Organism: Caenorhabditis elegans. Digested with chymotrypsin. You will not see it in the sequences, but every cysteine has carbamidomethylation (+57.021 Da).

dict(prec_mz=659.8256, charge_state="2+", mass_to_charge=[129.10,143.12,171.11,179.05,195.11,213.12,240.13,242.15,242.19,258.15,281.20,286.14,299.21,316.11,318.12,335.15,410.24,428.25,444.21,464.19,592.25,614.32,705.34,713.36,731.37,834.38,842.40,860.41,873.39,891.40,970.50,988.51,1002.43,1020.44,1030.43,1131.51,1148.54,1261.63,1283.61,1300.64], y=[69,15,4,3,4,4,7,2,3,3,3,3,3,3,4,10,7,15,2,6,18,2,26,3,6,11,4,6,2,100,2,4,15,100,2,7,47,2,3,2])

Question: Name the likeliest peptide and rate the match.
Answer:
#1 GLKEGEIQERC (very high)

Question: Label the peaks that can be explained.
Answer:
a2 143.12
b2 171.11
y1 179.05
internal KE-H2O 240.13
internal IQ 242.15
internal LK 242.19
internal KE 258.15
b3-H2O 281.20
b3 299.21
internal EGE 316.11
y2-NH3 318.12
y2 335.15
b4-H2O 410.24
b4 428.25
internal KEGE 444.21
y3 464.19
y4 592.25
b6 614.32
y5 705.34
y6 834.38
y7-H2O 873.39
y7 891.40
y8-H2O 1002.43
y8 1020.44
y9-NH3 1131.51
y9 1148.54
y10 1261.63

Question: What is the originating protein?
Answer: SPARC (ost-1, P34714), residues 254 to 264.

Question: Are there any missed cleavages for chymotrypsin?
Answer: Cleavage was missed after L2, for a total of 1.

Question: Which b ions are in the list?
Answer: b2, b3, b4 and b6.

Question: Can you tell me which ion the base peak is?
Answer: The signal at m/z 1020.44 corresponds to y8, namely the last 8 residues (EGEIQERC), charge 1+.